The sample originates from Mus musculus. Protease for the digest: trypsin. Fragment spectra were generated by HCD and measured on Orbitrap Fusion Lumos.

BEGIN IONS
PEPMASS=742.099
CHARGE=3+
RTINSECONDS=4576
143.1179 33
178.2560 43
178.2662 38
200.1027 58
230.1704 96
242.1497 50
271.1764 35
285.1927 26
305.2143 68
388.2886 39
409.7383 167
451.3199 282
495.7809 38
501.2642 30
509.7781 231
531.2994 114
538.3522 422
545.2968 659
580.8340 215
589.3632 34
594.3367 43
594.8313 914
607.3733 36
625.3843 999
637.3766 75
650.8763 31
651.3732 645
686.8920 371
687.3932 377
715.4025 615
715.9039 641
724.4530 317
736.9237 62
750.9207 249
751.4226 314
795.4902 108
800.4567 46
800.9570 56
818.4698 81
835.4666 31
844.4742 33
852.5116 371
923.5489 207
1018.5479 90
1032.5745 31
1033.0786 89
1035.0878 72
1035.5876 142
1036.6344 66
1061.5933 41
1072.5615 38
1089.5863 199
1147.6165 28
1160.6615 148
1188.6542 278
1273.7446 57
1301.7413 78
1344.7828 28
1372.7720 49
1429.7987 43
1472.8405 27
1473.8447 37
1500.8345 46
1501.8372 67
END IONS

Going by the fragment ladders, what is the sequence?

Precursor record: m/z 742.099 | charge 3+ | neutral mass 2223.275 Da.

The y ions, taken from the C-terminus, build up from water plus a proton (19.018):
y1 451.3199: +432.3021 = K(+304.21)
y2 538.3522: +87.0323 = S
y3 625.3843: +87.0321 = S
y4 724.4530: +99.0687 = V
y5 795.4902: +71.0372 = A
y6 852.5116: +57.0214 = G
y7 923.5489: +71.0373 = A
y8 1036.6344: +113.0855 = L/I
Beyond the last y ion, up to the whole peptide (MH+): 1187.65 = an unassigned stretch

From the N-terminus, the b series, with one proton (1.007) as its origin:
b 818.4698: +817.4625 = an unassigned stretch
b 1018.5479: +200.0781 = a gap that could be A + E
b 1089.5863: +71.0384 = A
b 1188.6542: +99.0679 = V
b 1301.7413: +113.0871 = L/I
b 1372.7720: +71.0307 = A
b 1429.7987: +57.0267 = G
b 1500.8345: +71.0358 = A

Sequence with mass gaps: (817.4625 Da)(200.0781 Da)AVLAGAVSSK[TMTpro]. Each L may be isoleucine.

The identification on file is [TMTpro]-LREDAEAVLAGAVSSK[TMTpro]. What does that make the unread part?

The gap of 817.4625 is [TMTpro]-LRED, calculated 817.462.
The gap of 200.0781 is AE, calculated 200.080.
Its calculated mass is 2223.272 Da, and the precursor gives 2223.275.

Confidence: firm, 99%
Fragment annotation: 625.3843 -> y3 | 594.8313 -> b8^2 | 545.2968 -> b7^2 | 651.3732 -> b9^2 | 715.9039 -> b11^2 M+1 | 715.4025 -> b11^2 | 538.3522 -> y2 | 687.3932 -> b10^2 M+1 | 852.5116 -> y6 | 686.8920 -> b10^2 | 724.4530 -> y4 | 751.4226 -> b12^2 M+1 | 451.3199 -> y1 | 1188.6542 -> b8 | 750.9207 -> b12^2 | 509.7781 -> b6^2 | 923.5489 -> y7 | 1089.5863 -> b7 | 409.7383 -> b4^2 | 1160.6615 -> a8 | 795.4902 -> y5 | 1018.5479 -> b6 | 818.4698 -> b4 | 1301.7413 -> b9 | 305.2143 -> whole tag | 1501.8372 -> b12 M+1 | 1036.6344 -> y8 | 200.1027 -> int. AGA | 1273.7446 -> a9 | 800.9570 -> b13^2 M+1 | 242.1497 -> int. LAG | 1372.7720 -> b10 | 800.4567 -> b13^2 | 1500.8345 -> b12 | 1429.7987 -> b11 | 1061.5933 -> a7 | 1072.5615 -> b7-17 | 1473.8447 -> a12 M+1 | 607.3733 -> y3-18 | 501.2642 -> b6-17^2 | 1344.7828 -> a10 | 1472.8405 -> a12